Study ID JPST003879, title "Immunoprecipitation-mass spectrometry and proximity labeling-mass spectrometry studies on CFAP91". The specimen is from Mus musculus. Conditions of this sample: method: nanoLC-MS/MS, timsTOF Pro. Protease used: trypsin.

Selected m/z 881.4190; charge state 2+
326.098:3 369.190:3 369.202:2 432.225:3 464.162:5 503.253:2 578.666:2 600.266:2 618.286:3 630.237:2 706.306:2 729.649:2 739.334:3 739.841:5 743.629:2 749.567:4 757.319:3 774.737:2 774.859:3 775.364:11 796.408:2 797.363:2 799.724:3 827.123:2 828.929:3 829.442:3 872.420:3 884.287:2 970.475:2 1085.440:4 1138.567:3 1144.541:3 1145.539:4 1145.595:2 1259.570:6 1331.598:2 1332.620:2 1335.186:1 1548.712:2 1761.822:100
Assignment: [Carbamidomethyl]-QC[Carbamidomethyl]KGVQDSIADAEQR (prob. 35%)
Observed mass: 1760.823 Da
Interpreted peaks:
y3: 432.225
y4: 503.253
y5: 618.286
b10: 1144.541
b10 iso1: 1145.539
b11: 1259.570
prec: 1761.822